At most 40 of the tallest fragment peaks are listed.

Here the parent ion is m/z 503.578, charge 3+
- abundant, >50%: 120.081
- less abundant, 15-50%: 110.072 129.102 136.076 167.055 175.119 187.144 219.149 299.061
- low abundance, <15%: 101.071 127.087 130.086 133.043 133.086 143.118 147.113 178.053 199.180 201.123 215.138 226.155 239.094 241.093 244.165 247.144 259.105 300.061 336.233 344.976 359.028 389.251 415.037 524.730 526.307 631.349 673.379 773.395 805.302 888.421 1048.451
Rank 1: FVTLC(+57.02)DGHTFSPK
Probability: 99%
Modifications: carbamidomethylation on C5; Molecular formula: C68H101N17O20S; Calculated monoisotopic mass: 1507.7129 Da; Intensity explained: 56%; Cleavages seen: 6 of 12; Source protein: Acetyl-coenzyme A synthetase, cytoplasmic (ACSS2, Q9NR19); Location: 614-626; Organism: Homo sapiens; Order taken from the database: F1-V2, T3-L4, G7-S11
Peak annotations: 147.113 y1; 244.165 y2; 773.395 y7; 888.421 y8; 1048.451 y9; 524.730 y9^2+; 247.144 b2; 129.102 y1-H2O; 130.086 y1-NH3; 226.155 y2-H2O; 219.149 a2; 187.144 internal TL-CO; 201.123 internal VT; 215.138 internal TL; 110.072 imm H; 120.081 imm F; 133.043 imm C(cam)

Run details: The sample analysed here came from Homo sapiens. Experimental condition: material: liver tissue; method: LC-MS/MS, Q Exactive HF. Note that fragmentation was by HCD.